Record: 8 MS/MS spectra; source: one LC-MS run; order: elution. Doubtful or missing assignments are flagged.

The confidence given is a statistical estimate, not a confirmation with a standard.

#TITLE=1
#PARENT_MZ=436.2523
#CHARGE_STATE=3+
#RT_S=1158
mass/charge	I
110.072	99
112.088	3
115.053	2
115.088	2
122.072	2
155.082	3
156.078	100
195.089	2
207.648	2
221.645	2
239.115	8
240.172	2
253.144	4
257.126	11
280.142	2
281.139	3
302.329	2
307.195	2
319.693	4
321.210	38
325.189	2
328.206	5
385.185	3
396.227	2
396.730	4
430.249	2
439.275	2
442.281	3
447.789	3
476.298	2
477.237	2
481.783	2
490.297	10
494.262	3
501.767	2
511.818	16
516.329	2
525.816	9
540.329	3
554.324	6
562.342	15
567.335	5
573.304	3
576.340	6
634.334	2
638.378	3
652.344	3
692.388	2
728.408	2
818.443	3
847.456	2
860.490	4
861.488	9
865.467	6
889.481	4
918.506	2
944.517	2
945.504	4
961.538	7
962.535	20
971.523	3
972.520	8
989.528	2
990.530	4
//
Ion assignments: 156.078 -> y_1 | 257.126 -> y_2 | 385.185 -> y_4 | 652.344 -> y_7 | 865.467 -> y_9 | 442.281 -> b_1 | 221.645 -> b_1^2 | 328.206 -> b_3^2 | 490.297 -> b_7^2 | 525.816 -> b_8^2 | 576.340 -> b_9^2 | 239.115 -> y_2-H2O | 634.334 -> y_7-H2O | 847.456 -> y_9-H2O | 638.378 -> b_3-NH3 | 319.693 -> b_3-NH3^2 | 396.730 -> b_5-NH3^2 | 481.783 -> b_7-NH3^2 | 567.335 -> b_9-H2O^2 | 430.249 -> parent-H2O^3 | 155.082 -> internal PG | 325.189 -> internal PGIG | 396.227 -> internal PGIGA | 110.072 -> imm H | 112.088 -> imm R-NH3
Best candidate: (+304.21)-HGRPGIGATH
Estimated confidence: firm, 98%

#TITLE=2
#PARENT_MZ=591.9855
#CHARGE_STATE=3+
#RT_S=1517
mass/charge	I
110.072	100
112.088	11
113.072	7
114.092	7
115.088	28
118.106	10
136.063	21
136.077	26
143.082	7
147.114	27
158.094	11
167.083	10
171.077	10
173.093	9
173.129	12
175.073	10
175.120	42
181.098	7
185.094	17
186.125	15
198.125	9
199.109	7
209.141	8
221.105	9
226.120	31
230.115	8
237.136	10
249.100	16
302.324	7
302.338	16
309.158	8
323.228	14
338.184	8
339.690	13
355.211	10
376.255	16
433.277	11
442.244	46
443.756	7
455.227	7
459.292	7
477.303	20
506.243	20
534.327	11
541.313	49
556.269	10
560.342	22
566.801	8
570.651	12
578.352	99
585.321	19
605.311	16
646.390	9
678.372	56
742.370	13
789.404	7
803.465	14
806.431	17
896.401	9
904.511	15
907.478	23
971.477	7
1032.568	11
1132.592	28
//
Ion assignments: 175.120 -> y_1 | 506.243 -> y_4 | 605.311 -> y_5 | 742.370 -> y_6 | 971.477 -> y_8 | 376.255 -> b_1 | 477.303 -> b_2 | 578.352 -> b_3 | 803.465 -> b_5 | 904.511 -> b_6 | 1032.568 -> b_7 | 585.321 -> b_8^2 | 678.372 -> b_10^2 | 158.094 -> y_1-NH3 | 355.211 -> y_3-CH4SO | 442.244 -> y_4-CH4SO | 541.313 -> y_5-CH4SO | 806.431 -> y_7-CH4SO | 907.478 -> y_8-CH4SO | 1132.592 -> y_10-CH4SO | 459.292 -> b_2-H2O | 560.342 -> b_3-H2O | 570.651 -> parent-CH4SO^3 | 167.083 -> internal SP-H2O | 181.098 -> internal TP-H2O | 185.094 -> internal SP | 198.125 -> internal PQ-CO | 199.109 -> internal TP | 209.141 -> internal HV-CO | 226.120 -> internal PQ | 230.115 -> internal QT | 237.136 -> internal HV | 455.227 -> internal PQTQ | 110.072 -> imm H | 112.088 -> imm R-NH3
Best candidate: (+304.21)-ATTPQTQHVSPM(+15.99)R
Estimated confidence: fair, 70%
Also possible: (+304.21)-ATTPQTQHVSP(+15.99)MR [speculative, 5%]
These differ only in where the modification sits.

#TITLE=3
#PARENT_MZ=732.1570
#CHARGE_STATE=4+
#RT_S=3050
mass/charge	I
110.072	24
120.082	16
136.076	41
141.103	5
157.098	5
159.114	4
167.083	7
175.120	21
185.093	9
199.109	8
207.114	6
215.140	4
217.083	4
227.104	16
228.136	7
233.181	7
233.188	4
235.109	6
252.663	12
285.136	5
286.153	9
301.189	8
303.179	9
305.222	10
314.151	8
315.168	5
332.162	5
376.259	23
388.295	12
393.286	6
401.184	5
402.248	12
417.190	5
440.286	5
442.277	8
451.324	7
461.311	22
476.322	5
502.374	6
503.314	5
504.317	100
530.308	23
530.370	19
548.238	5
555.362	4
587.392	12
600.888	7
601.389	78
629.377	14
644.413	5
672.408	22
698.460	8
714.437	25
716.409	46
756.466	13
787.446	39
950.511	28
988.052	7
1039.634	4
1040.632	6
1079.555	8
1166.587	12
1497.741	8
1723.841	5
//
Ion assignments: 175.120 -> y_1 | 303.179 -> y_2 | 402.248 -> y_3 | 530.308 -> y_4 | 629.377 -> y_5 | 716.409 -> y_6 | 787.446 -> y_7 | 950.511 -> y_8 | 1079.555 -> y_9 | 1166.587 -> y_10 | 1497.741 -> y_13 | 1723.841 -> y_15 | 504.317 -> b_2 | 672.408 -> b_4 | 601.389 -> b_6^2 | 714.437 -> b_8^2 | 988.052 -> b_13^2 | 286.153 -> y_2-NH3 | 476.322 -> a_2 | 644.413 -> a_4 | 157.098 -> internal PS-CO | 167.083 -> internal PS-H2O | 185.093 -> internal PS | 199.109 -> internal PE-CO | 207.114 -> internal SF-CO | 217.083 -> internal SE | 227.104 -> internal PE | 228.136 -> internal VQ | 235.109 -> internal SF | 314.151 -> internal PSF-H2O | 315.168 -> internal SVQ | 332.162 -> internal PSF | 502.374 -> internal PK(+304.21)-CO | 530.370 -> internal PK(+304.21) | 548.238 -> internal PSFSE | 698.460 -> internal PAPK(+304.21) | 756.466 -> internal PK(+304.21)PE | 120.082 -> imm F | 136.076 -> imm Y
Best candidate: (+304.21)-AQPAPK(+304.21)PEPSFSEYASVQVQR as its M+1 isotope
Estimated confidence: firm, 99%

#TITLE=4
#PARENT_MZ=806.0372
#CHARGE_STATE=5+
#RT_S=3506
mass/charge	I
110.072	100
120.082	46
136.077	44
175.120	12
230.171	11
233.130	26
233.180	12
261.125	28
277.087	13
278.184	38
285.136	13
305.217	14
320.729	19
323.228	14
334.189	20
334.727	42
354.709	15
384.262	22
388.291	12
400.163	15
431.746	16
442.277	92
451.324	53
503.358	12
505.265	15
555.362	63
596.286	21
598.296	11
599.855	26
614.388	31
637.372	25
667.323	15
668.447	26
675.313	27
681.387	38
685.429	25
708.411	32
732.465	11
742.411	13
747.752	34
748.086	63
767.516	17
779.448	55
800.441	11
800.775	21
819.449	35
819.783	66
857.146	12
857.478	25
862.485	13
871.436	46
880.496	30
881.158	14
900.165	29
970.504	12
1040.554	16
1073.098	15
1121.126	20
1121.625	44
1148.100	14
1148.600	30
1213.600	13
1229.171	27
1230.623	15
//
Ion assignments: 175.120 -> y_1 | 1073.098 -> y_17^2 | 1121.625 -> y_18^2 | 748.086 -> y_18^3 | 800.775 -> y_20^3 | 1229.171 -> y_21^2 | 819.783 -> y_21^3 | 857.478 -> y_22^3 | 881.158 -> y_23^3 | 900.165 -> y_24^3 | 637.372 -> b_3 | 708.411 -> b_4 | 779.448 -> b_5 | 880.496 -> b_6 | 1213.600 -> b_9 | 862.485 -> b_6-H2O | 120.082 -> imm F | 305.217 -> intact tag
Best candidate: (+304.21)-FGQAATM(+15.99)EGIGAIGGTPPAFN(+0.98)RPAPGAEFAPNK(+304.21)R as its M+2 isotope
Estimated confidence: tentative, 55%
Also possible: (+304.21)-FGQAATM(+15.99)EGIGAIGGTPPAFNRPAPGAEFAPNK(+304.21)R as its M+3 isotope [speculative, 20%]; (+304.21)-FGQAATM(+15.99)EGIGAIGGTPPAFNRPAPGAEFAPN(+0.98)K(+304.21)R as its M+2 isotope [speculative, 15%]
The 1 Da shift has two readings: isotope or deamidation.

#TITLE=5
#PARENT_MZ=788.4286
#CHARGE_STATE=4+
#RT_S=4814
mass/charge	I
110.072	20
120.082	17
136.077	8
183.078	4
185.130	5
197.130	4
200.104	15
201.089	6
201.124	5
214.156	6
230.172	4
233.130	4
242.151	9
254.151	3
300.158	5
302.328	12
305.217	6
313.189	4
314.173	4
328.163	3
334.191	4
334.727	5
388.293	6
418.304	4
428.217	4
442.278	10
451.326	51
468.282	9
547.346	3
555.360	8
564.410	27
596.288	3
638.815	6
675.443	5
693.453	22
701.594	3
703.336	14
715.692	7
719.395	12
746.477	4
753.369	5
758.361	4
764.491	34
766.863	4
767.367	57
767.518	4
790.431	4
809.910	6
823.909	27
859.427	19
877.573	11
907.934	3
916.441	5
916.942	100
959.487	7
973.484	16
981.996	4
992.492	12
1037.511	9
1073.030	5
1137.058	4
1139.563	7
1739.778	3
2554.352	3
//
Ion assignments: 451.326 -> y_1 | 564.410 -> y_2 | 693.453 -> y_3 | 764.491 -> y_4 | 877.573 -> y_5 | 418.304 -> b_1 | 547.346 -> b_2 | 719.395 -> b_4 | 790.431 -> b_5 | 992.492 -> b_7 | 1139.563 -> b_8 | 638.815 -> b_9^2 | 703.336 -> b_10^2 | 767.367 -> b_11^2 | 823.909 -> b_12^2 | 859.427 -> b_13^2 | 916.942 -> b_14^2 | 973.484 -> b_15^2 | 1037.511 -> b_16^2 | 1073.030 -> b_17^2 | 1137.058 -> b_18^2 | 675.443 -> y_3-H2O | 746.477 -> y_4-H2O | 758.361 -> b_11-H2O^2 | 907.934 -> b_14-H2O^2 | 183.078 -> internal AE-H2O | 185.130 -> internal IA | 200.104 -> internal QA | 201.089 -> internal AE | 214.156 -> internal QI-CO | 242.151 -> internal QI | 300.158 -> internal IAD | 313.189 -> internal QIA | 314.173 -> internal IAE | 328.163 -> internal QAQ | 428.217 -> internal QIAD | 110.072 -> imm H | 120.082 -> imm F | 305.217 -> intact tag
Best candidate: (+304.21)-LEGDASDFHEQIADLQAQIAELK(+304.21) as its M+1 isotope
Estimated confidence: firm, 98%

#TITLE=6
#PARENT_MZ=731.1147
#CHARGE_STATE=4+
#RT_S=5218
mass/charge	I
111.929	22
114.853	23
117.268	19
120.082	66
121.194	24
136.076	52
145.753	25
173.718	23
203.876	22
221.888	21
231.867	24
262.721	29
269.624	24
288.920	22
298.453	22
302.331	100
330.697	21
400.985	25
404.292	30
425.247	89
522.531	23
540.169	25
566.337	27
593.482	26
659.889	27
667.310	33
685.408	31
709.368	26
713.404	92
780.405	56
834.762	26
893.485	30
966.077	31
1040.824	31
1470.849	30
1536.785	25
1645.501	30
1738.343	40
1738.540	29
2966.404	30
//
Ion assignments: 709.368 -> y_6 | 780.405 -> y_7 | 893.485 -> y_8 | 566.337 -> b_3 | 713.404 -> b_4 | 685.408 -> a_4 | 120.082 -> imm F | 136.076 -> imm Y
Best candidate: (+304.21)-GFGFVTMTNYDEAAM(+15.99)AIASLNGYR as its M+2 isotope
Estimated confidence: speculative, 35%
Also possible: (+304.21)-GFGFVTM(+15.99)TNYDEAAMAIASLNGYR as its M+2 isotope [speculative, 25%]
These differ only in where the modification sits.

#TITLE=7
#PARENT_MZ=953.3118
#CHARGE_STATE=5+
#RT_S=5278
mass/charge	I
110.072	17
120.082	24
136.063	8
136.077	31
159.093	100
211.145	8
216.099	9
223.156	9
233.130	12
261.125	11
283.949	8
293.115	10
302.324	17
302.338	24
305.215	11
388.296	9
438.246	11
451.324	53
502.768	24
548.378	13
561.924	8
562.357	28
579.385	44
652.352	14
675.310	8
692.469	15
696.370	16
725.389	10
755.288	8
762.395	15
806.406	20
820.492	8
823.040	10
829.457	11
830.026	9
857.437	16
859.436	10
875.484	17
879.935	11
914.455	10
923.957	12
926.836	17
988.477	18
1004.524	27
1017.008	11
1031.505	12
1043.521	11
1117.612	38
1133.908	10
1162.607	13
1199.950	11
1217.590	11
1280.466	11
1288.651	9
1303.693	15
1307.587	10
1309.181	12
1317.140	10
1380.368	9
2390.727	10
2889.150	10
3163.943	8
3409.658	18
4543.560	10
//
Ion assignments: 451.324 -> y_1 | 579.385 -> y_2 | 692.469 -> y_3 | 762.395 -> b_4 | 875.484 -> b_5 | 1004.524 -> b_6 | 1117.612 -> b_7 | 1303.693 -> b_8 | 1133.908 -> b_24^3 | 562.357 -> y_2-NH3 | 216.099 -> internal TN | 293.115 -> internal YE | 110.072 -> imm H | 136.077 -> imm Y | 159.093 -> imm W | 305.215 -> intact tag
Best candidate: (+304.21)-NVEDIELWLYEVEGHLASDDYGK(+304.21)DLTNVQNLQK(+304.21) as its M+2 isotope
Estimated confidence: tentative, 40%
Also possible: (+304.21)-NVEDIELWLYEVEGHLASDDYGK(+304.21)DLTNVQN(+0.98)LQK(+304.21) as its M+1 isotope [speculative, 30%]; (+304.21)-NVEDIELWLYEVEGHLASDDYGK(+304.21)DLTN(+0.98)VQNLQK(+304.21) as its M+1 isotope [speculative, 15%]; (+304.21)-NVEDIELWLYEVEGHLASDDYGK(+304.21)DLTNVQ(+0.98)NLQK(+304.21) as its M+1 isotope [speculative, 5%]
The 1 Da shift has two readings: isotope or deamidation.

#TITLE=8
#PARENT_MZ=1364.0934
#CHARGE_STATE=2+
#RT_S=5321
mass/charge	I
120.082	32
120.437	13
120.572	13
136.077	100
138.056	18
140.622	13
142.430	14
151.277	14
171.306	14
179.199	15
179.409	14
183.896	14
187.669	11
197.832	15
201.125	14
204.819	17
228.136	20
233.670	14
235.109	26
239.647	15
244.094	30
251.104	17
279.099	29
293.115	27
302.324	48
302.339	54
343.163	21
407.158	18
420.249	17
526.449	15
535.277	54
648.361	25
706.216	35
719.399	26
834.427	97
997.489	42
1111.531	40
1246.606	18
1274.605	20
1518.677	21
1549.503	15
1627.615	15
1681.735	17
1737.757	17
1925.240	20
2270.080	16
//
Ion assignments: 420.249 -> b_1 | 535.277 -> b_2 | 648.361 -> b_3 | 719.399 -> b_4 | 834.427 -> b_5 | 997.489 -> b_6 | 1111.531 -> b_8 | 1274.605 -> b_9 | 1246.606 -> a_9 | 244.094 -> internal EGG | 343.163 -> internal VQD | 120.082 -> imm F | 136.077 -> imm Y
Best candidate: (+304.21)-DDLADYGGYEGGYVQDYEDFM as its M+1 isotope
Estimated confidence: good, 90%

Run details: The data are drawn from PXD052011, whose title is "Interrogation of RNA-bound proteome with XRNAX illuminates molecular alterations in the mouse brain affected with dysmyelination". The sample was sourced from Mus musculus. Conditions of this sample: material: whole brain. enzyme=trypsin. Acquired on Q Exactive HF-X with HCD.